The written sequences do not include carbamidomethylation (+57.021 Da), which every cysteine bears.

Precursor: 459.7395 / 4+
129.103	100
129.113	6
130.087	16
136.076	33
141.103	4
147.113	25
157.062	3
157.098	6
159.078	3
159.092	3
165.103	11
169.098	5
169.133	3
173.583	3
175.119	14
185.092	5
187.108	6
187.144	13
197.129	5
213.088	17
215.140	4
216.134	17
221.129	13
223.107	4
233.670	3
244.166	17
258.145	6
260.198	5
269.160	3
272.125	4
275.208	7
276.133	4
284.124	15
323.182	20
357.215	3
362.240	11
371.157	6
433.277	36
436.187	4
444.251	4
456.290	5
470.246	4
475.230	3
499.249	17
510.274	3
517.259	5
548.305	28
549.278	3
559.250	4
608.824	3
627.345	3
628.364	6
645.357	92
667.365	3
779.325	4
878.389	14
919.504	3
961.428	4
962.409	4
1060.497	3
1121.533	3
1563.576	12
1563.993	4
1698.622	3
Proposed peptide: VGDSFEKDVTLPDASKK (confidence 0.99)
Molecular formula: C80H130N20O29; Theoretical neutral mass: 1834.9313 Da; Precursor error: -1.3 ppm; Backbone bonds with an ion: 10 of 16; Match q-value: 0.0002; Protein match: AMP-activated protein kinase glycogen-binding domain-containing protein (BJF96_g7066, A0AA45AK35); Protein positions: 35-51; Species: Verticillium dahliae; Precursor neutral mass: 1834.929 Da
Annotation: 147.113: y1; 275.208: y2; 362.240: y3; 433.277: y4; 548.305: y5; 645.357: y6; 323.182: y6^2+; 444.251: y12^3+; 157.098: b2; 272.125: b3; 878.389: b8; 130.087: y1-NH3; 627.345: y6-H2O; 1060.497: b10-H2O; 129.103: a2; 159.078: int(AS); 185.092: int(PD-CO); 187.144: int(TL-CO); 197.129: int(TL-H2O); 213.088: int(PD); 215.140: int(TL); 216.134: int(SK); 258.145: int(EK); 284.124: int(PDA); 371.157: int(PDAS); 499.249: int(PDASK)

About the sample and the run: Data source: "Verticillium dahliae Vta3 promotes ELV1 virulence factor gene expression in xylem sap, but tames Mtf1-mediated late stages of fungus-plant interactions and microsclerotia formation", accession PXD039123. Source species: Verticillium dahliae JR2. The study examines how the transcription factor Vta3 of the tomato wilt fungus Verticillium dahliae controls virulence genes and the regulator Mtf1. For proteomics, GFP-Trap pull-downs from the wild type, a free-GFP strain and a Vta3-GFP strain tested whether Mtf1 co-purifies with Vta3. Conditions of this sample: strain: JR2; material: mycelium; medium: potato dextrose medium; time: 5 days growth; extract: GFP-Trap pull-down eluate. The proteins had been digested by trypsin. Measurements were performed with Q Exactive HF as the instrument. Charge deconvolution was applied to those fragments whose charge was readable.